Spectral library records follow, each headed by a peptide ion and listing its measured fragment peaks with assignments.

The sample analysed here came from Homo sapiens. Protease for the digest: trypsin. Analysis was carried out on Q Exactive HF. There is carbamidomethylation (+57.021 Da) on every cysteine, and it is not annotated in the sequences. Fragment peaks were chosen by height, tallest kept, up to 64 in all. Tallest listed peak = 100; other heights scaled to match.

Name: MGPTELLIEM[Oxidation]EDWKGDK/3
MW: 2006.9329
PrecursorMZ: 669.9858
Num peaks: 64
147.113 60 y1
155.082 29 internal-GP
159.091 30 imm. W
161.074 25 a2
171.113 49 internal-PT-CO
181.097 31 internal-PT-H2O
189.069 42 b2
199.108 37 internal-PT
199.181 39 internal-LL-CO
213.088 18 internal-TE-H2O
215.139 28 internal-EL-CO
227.176 37 internal-LL
231.097 31 internal-TE
238.119 33 internal-GPT-H2O
243.134 43 internal-EL
256.129 24 internal-GPT
259.075 16
262.140 16 y2
286.122 20 b3
310.140 30 internal-PTE-H2O
319.161 94 y3
328.149 46 internal-PTE
344.182 38 internal-TEL
356.218 25 internal-ELL
367.159 22
369.160 16 b4-H2O
385.172 22 internal-GPTE
441.234 59 internal-PTEL
447.255 41 y4
457.265 21 internal-TELL
470.258 17
480.250 29
498.255 19
512.723 16 y8^2
554.319 49 internal-PTELL
568.240 16 y9-H2O^2
577.243 15 y9^2
593.325 19
607.294 20 y15^3
611.357 25
633.334 80 y5
633.787 22 y10^2
667.398 19 internal-PTELLI
690.329 36 y11^2
724.405 15
742.384 20 b7
746.871 17 y12^2
748.362 48 y6
809.451 24
811.392 20 y13^2
861.916 29 y14^2
877.400 52 y7
938.952 18 y16^2
939.446 25 y16^2 13C
960.440 38 y8-CH4SO
1024.442 55 y8
1071.474 17
1089.480 57 y9-CH4SO
1135.467 26 y9-H2O
1153.480 100 y9
1202.562 41 y10-CH4SO
1266.563 74 y10
1315.648 27 y11-CH4SO
1379.643 32 y11
P(correct): 0.99